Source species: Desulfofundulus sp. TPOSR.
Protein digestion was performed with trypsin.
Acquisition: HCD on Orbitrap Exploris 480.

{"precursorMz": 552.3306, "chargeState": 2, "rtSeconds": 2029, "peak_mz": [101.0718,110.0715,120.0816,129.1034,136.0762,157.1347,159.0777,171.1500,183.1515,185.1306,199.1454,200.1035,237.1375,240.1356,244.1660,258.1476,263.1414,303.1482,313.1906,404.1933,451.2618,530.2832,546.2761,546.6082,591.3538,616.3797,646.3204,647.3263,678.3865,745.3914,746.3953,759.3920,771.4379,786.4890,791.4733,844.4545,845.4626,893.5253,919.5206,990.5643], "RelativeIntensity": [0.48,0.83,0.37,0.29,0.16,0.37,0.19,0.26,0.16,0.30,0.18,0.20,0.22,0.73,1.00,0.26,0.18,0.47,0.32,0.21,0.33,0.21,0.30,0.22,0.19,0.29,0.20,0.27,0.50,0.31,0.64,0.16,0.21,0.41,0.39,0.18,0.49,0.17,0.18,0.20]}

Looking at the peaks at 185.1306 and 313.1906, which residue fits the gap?
A residue mass of 128.0586, that of glutamine (Q), matches the observed gap of 128.0600.

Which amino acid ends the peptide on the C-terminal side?
The residue is lysine (K).

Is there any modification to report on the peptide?
Nope.

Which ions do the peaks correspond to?
244.1660 y2+ +PK, 591.3538 y5+ +SFI, 678.3865 y6+ +S, 791.4733 y7+ +L, 919.5206 y8+ +Q, 990.5643 y9+ +A, 185.1306 b2+ +LA, 313.1906 b3+ +Q, 129.1034 y1-H2O+, 451.2618 y8-H2O++, 157.1347 a2+, 101.0718 immonium Q, 120.0816 immonium F

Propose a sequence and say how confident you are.
LAQLSSFIPK 99%

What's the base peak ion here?
What appears at m/z 244.1660 is y2+, namely the last 2 residues (PK), charge 1+.

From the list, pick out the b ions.
b2 and b3.

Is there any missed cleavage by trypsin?
The peptide contains none.